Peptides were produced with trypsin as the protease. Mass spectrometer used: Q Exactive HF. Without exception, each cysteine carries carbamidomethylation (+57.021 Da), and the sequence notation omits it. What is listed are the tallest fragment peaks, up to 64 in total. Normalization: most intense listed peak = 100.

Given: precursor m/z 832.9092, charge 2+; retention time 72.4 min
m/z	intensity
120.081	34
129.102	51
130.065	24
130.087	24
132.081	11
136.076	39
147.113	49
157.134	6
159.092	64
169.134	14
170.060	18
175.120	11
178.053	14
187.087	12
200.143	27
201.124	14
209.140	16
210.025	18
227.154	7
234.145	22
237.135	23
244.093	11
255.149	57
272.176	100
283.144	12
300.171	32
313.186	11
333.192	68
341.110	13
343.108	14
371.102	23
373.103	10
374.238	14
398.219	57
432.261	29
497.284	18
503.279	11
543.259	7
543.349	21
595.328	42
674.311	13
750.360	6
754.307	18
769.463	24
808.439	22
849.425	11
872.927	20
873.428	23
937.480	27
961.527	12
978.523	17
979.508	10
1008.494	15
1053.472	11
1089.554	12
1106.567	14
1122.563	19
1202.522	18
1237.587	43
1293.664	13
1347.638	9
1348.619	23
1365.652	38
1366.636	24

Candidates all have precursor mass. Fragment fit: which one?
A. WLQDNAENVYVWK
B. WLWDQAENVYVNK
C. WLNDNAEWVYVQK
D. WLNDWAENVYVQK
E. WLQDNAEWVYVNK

WLQDNAENVYVWK, option A. Matches (b and y ions) = 11 for A, 3 for B, 4 for C, 4 for D and 8 for E.

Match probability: 0.99
Labelled peaks:
147.113 y1
333.192 y2
432.261 y3
595.328 y4
808.439 y6
937.480 y7
1122.563 y9
1237.587 y10
1365.652 y11
300.171 b2
543.259 b4
129.102 y1-H2O
130.087 y1-NH3
1347.638 y11-H2O
1348.619 y11-NH3
674.311 y11-H2O++
1053.472 b9-NH3
272.176 a2
244.093 QD internal
136.076 imm. Y
159.092 imm. W